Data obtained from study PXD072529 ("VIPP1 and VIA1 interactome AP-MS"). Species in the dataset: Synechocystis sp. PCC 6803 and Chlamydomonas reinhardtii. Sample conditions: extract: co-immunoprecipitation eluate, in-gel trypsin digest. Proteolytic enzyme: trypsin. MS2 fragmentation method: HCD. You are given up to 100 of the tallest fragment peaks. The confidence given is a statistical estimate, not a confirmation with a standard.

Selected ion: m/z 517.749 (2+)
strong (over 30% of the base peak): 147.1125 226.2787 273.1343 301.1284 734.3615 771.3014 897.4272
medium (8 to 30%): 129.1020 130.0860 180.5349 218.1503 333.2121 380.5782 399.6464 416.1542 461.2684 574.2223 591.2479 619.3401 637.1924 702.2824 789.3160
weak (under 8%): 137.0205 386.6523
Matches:
  HYDSAQSVK (confidence 0.99)
Elemental formula: C44H67N13O16; Calculated monoisotopic mass: 1033.4829 Da; Share of listed intensity explained: 72%; Measured neutral mass: 1033.483 Da
Fragment matches: {"y1+": 147.1125, "y3+": 333.2121, "y4+": 461.2684, "y6+": 619.3401, "y7+": 734.3615, "y8+": 897.4272, "b2+": 301.1284, "b3+": 416.1542, "b5+": 574.2223, "b6+": 702.2824, "b7+": 789.3160, "y1-H2O+": 129.1020, "y1-NH3+": 130.0860, "b7-H2O+": 771.3014, "b7-NH3++": 386.6523, "a2+": 273.1343}